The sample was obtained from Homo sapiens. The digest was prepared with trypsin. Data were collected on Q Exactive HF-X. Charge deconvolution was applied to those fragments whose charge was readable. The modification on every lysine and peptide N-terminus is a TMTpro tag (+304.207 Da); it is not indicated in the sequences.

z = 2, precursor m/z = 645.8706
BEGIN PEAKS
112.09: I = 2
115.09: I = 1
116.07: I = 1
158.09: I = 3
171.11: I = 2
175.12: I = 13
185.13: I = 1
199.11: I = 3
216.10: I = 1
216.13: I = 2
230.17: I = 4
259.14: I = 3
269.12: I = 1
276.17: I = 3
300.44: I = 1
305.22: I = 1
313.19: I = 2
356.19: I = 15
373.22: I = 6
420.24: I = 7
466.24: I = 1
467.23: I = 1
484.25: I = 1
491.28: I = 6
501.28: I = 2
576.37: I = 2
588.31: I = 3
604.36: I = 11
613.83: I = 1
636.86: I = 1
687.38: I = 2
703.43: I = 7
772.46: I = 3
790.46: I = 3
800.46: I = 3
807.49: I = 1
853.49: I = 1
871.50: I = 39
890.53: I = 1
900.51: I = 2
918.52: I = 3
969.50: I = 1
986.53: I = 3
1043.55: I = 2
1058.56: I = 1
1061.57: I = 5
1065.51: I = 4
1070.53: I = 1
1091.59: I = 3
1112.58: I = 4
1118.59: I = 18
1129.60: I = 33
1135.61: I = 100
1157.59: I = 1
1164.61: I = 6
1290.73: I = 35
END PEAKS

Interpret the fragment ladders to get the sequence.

Neutral mass 1289.727 Da (precursor m/z 645.8706, 2+).

y series (read from the C-terminus; start 19.018, water plus a proton):
y1 175.12: +156.10 = R
y2 276.17: +101.05 = T
y3 373.22: +97.05 = P
y4 501.28: +128.06 = Q
y5 588.31: +87.03 = S
y6 687.38: +99.07 = V
y7 800.46: +113.08 = L/I
y8 871.50: +71.04 = A
From the final y ion to the whole peptide (MH+): 419.23 = D with the terminal +304.21

The b-ion series, read from the N-terminus, with a start of 1.007 (one proton):
b1 420.24: +419.23 = D with the terminal +304.21
b2 491.28: +71.04 = A
b3 604.36: +113.08 = L/I
b4 703.43: +99.07 = V
b5 790.46: +87.03 = S
b6 918.52: +128.06 = Q
Between the last b ion and the whole peptide (MH+ - H2O): 354.20 = a gap, not read here

The matching peptide is DALVSQPTR; 1289.726 Da is its calculated mass. Telling L from I takes more than these masses.

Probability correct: 99%
Annotation: 871.50 [y8], 1290.73 [precursor], 356.19 [y3-NH3], 175.12 [y1], 604.36 [b3], 703.43 [b4], 420.24 [b1], 491.28 [b2], 373.22 [y3], 259.14 [y2-NH3], 790.46 [b5], 588.31 [y5], 276.17 [y2], 918.52 [b6], 158.09 [y1-NH3], 800.46 [y7], 772.46 [b5-H2O], 687.38 [y6], 112.09 [imm. R-NH3], 900.51 [b6-H2O], 576.37 [a3], 501.28 [y4], 853.49 [y8-H2O], 484.25 [y4-NH3], 636.86 [precursor-H2O²⁺], 305.22 [whole tag], 890.53 [a6]